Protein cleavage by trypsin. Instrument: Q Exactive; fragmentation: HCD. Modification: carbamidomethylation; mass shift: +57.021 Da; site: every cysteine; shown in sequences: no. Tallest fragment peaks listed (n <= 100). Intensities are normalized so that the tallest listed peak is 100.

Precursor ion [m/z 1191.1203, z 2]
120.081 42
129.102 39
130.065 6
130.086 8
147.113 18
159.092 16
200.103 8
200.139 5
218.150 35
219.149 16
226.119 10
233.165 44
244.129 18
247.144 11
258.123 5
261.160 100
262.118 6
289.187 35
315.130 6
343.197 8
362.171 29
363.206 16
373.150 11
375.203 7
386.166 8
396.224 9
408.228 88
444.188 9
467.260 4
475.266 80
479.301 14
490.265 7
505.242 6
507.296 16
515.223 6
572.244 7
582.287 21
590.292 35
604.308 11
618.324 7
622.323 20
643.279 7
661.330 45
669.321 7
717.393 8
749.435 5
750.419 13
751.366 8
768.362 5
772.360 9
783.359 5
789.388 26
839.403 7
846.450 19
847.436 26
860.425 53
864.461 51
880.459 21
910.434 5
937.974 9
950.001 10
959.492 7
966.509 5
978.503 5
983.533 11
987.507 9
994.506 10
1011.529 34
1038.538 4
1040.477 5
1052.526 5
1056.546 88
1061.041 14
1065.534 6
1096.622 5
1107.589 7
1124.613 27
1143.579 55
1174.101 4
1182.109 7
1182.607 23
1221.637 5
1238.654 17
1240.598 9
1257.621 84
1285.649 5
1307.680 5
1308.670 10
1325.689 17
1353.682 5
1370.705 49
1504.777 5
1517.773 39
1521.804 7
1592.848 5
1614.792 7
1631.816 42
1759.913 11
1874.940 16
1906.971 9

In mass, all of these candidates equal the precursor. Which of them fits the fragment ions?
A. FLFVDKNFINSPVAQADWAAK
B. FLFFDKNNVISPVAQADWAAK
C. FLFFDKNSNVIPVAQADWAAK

A
Matched b and y ions per candidate: 34 for A, 20 for B and 18 for C.

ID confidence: confident
Identified fragments:
ion	m/z
y1	147.113
y2	218.150
y3	289.187
y4	475.266
y5	590.292
y6	661.330
y7	789.388
y8	860.425
y9	959.492
y10	1056.546
y11	1143.579
y12	1257.621
y13	1370.705
y14	1517.773
y15	1631.816
y16	1759.913
y16++	880.459
y17	1874.940
y17++	937.974
y18++	987.507
y19++	1061.041
b2	261.160
b3	408.228
b4	507.296
b5	622.323
b6	750.419
b7	864.461
b8	1011.529
b9	1124.613
b10	1238.654
b11	1325.689
b13	1521.804
b14	1592.848
b17	1906.971
y1-H2O	129.102
y1-NH3	130.086
y2-H2O	200.139
y7-NH3	772.360
y10-H2O	1038.538
y12-NH3	1240.598
y13-NH3	1353.682
y15-NH3	1614.792
y18-H2O++	978.503
y19-NH3++	1052.526
b5-H2O	604.308
b7-H2O	846.450
b7-NH3	847.436
b8-NH3	994.506
b9-NH3	1107.589
b10-NH3	1221.637
b11-H2O	1307.680
b11-NH3	1308.670
b13-NH3	1504.777
a2	233.165
a4	479.301
a8	983.533
a9	1096.622
precursor-H2O++	1182.109
precursor-NH3++	1182.607
int AQ	200.103
int FV-CO	219.149
int DK	244.129
int FV	247.144
int WA	258.123
int NF	262.118
int QAD	315.130
int VDK	343.197
int FVD	362.171
int ADW	373.150
int NFI	375.203
int AQAD	386.166
int PVAQ	396.224
int ADWA	444.188
int PVAQA	467.260
int FVDK	490.265
int DKNF	505.242
int PVAQAD	582.287
immonium F	120.081
immonium W	159.092